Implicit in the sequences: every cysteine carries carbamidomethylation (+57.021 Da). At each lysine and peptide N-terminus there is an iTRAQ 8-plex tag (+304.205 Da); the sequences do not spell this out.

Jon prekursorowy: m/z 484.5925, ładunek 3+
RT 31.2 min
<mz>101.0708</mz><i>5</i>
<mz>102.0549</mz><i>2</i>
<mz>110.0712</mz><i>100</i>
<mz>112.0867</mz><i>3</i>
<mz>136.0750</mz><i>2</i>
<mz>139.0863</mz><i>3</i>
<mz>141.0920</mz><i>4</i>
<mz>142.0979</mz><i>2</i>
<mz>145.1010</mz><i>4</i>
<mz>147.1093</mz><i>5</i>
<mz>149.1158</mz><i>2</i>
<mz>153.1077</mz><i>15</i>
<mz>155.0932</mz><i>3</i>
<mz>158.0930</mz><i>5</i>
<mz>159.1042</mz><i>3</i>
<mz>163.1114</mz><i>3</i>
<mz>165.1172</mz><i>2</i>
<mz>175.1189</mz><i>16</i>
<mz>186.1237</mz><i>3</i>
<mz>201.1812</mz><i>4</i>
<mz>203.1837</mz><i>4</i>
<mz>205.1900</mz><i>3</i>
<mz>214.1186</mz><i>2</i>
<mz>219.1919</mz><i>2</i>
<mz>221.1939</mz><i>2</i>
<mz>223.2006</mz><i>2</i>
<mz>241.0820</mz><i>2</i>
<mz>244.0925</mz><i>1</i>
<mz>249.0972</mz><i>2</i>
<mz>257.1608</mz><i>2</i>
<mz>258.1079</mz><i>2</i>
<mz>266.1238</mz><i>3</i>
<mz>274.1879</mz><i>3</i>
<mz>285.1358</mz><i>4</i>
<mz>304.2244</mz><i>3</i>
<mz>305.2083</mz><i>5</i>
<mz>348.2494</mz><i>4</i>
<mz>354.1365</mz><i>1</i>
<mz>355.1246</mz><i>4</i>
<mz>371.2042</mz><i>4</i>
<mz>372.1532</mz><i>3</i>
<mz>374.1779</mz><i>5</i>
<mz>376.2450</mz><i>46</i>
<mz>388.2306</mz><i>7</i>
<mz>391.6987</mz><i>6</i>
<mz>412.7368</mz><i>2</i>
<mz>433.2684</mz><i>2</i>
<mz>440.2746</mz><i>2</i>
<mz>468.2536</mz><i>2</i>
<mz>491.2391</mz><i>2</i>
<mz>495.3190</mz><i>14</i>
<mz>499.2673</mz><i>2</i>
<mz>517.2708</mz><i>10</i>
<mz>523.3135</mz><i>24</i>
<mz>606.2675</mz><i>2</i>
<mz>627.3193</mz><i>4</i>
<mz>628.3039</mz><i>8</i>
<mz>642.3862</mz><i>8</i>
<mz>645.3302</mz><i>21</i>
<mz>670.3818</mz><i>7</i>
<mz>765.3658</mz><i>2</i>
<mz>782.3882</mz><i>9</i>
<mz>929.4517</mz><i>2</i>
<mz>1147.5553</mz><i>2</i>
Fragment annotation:
- Q immonium, 101.0708
- E immonium, 102.0549
- H immonium, 110.0712
- R-NH3 immonium, 112.0867
- y1-NH3, 158.0930
- y1, 175.1189
- int(NV-CO), 186.1237
- int(NV), 214.1186
- int(EN), 244.0925
- y2-NH3, 257.1608
- int(QE), 258.1079
- int(HQ), 266.1238
- y2, 274.1879
- int(FH), 285.1358
- a1, 348.2494
- y3-NH3, 371.2042
- int(QEN), 372.1532
- b1, 376.2450
- y3, 388.2306
- y6^2+, 391.6987
- b5^2+, 468.2536
- a2, 495.3190
- y4-H2O, 499.2673
- y4, 517.2708
- b2, 523.3135
- y5-H2O, 627.3193
- y5-NH3, 628.3039
- a3, 642.3862
- y5, 645.3302
- b3, 670.3818
- y6-NH3, 765.3658
- y6, 782.3882
- y7, 929.4517
Assignment: AFFHQENVR 99%
Mods: only the fixed ones
Monoisotopic mass: 1450.7624 Da
Cleavages seen: 8 of 8
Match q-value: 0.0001
Precursor neutral mass: 1450.756 Da
Stretches of unproven order: none

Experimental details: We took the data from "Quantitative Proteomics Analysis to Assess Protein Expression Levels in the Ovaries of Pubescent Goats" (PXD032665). Sample: Capra hircus. Recorded for this sample: strain: Anhui white goat; material: ovary; itraq mix: prepubertal and pubertal ovaries. Proteolysis: trypsin. Recorded on Q Exactive HF.